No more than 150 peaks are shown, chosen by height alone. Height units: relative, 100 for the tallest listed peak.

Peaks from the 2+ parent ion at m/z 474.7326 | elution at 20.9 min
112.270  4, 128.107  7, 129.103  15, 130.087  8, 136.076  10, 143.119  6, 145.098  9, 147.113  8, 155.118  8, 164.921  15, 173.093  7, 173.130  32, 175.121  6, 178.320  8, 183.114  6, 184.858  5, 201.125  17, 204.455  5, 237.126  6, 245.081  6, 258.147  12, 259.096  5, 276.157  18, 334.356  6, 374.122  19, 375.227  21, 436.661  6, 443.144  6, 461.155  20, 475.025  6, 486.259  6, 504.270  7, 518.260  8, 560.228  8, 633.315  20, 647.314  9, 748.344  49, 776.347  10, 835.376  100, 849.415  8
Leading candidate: LSDEEVEK 99%
Chemical formula: C39H65N9O18 | Theoretical neutral mass: 947.4448 Da | Intensity explained: 70% | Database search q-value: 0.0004 | Precursor neutral mass: 947.451 Da | Residues the ladder does not order: none
Assigned peaks:
y1-H2O: 129.103
y1-NH3: 130.087
y1: 147.113
a2: 173.130
b2-H2O: 183.114
b2: 201.125
int DE: 245.081
y2-H2O: 258.147
int EE: 259.096
y2: 276.157
int DEE: 374.122
y3: 375.227
int SDEE: 461.155
y4-H2O: 486.259
y4: 504.270
y5: 633.315
y6: 748.344
y7: 835.376

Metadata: The enzyme used for digestion was trypsin. Fragmentation by HCD; spectra measured on Orbitrap Fusion Lumos.